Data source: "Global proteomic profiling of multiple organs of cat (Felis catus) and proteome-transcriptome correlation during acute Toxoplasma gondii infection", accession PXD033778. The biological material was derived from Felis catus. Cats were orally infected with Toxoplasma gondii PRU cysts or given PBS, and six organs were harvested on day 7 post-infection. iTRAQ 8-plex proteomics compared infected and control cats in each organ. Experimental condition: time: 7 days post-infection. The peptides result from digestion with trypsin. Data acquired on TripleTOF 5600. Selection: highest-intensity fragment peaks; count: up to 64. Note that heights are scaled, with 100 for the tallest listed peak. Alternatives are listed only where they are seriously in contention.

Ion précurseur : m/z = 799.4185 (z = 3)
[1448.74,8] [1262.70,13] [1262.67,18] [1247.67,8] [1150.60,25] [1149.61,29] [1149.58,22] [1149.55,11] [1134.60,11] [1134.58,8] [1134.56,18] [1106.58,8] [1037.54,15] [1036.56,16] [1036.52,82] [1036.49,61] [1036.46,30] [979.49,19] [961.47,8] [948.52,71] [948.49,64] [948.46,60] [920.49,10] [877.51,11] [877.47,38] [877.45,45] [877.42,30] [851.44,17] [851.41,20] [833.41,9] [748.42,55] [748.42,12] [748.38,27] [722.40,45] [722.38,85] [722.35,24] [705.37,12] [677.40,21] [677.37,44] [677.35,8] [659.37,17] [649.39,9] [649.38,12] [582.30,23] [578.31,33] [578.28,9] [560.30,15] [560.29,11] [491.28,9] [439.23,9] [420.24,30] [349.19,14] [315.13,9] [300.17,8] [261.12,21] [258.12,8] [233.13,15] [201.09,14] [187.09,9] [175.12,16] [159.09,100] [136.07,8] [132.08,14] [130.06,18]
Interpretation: (+304.21)-DASVAEAWLLGQEPYLSSR (99%)
Modified residues: an iTRAQ 8-plex tag on the N-terminus; Calculated mass: 2395.2326 Da; Precursor error: +0.4 ppm; Matched intensity: 52%; Bonds covered: 15 of 18; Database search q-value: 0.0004; Neutral mass: 2395.234 Da; Residues whose order the peaks leave open: P14-L16
What each peak is:
[1448.74,8] [y(12)] [1262.70,13] [?] [1262.67,18] [y(11)] [1247.67,8] [b(9)] [1150.60,25] [?] [1149.61,29] [?] [1149.58,22] [y(10)] [1149.55,11] [?] [1134.60,11] [?] [1134.58,8] [b(8)] [1134.56,18] [?] [1106.58,8] [a(8)] [1037.54,15] [?] [1036.56,16] [?] [1036.52,82] [y(9)] [1036.49,61] [?] [1036.46,30] [?] [979.49,19] [y(8)] [961.47,8] [y(8)-H2O] [948.52,71] [?] [948.49,64] [b(7)] [948.46,60] [?] [920.49,10] [?] [877.51,11] [?] [877.47,38] [?] [877.45,45] [b(6)] [877.42,30] [?] [851.44,17] [y(15)-H2O++] [851.41,20] [y(7)] [833.41,9] [y(7)-H2O] [748.42,55] [?] [748.42,12] [b(5)] [748.38,27] [?] [722.40,45] [?] [722.38,85] [y(6)] [722.35,24] [?] [705.37,12] [y(6)-NH3] [677.40,21] [?] [677.37,44] [b(4)] [677.35,8] [?] [659.37,17] [b(4)-H2O] [649.39,9] [?] [649.38,12] [?] [582.30,23] [?] [578.31,33] [b(3)] [578.28,9] [?] [560.30,15] [b(3)-H2O] [560.29,11] [?] [491.28,9] [b(2)] [439.23,9] [?] [420.24,30] [b(1)] [349.19,14] [y(3)] [315.13,9] [int(GQE)] [300.17,8] [int(WL)] [261.12,21] [int(PY)] [258.12,8] [?] [233.13,15] [int(PY-CO)] [201.09,14] [int(AE)] [187.09,9] [?] [175.12,16] [y(1)] [159.09,100] [Imm-W] [136.07,8] [Imm-Y] [132.08,14] [?] [130.06,18] [?]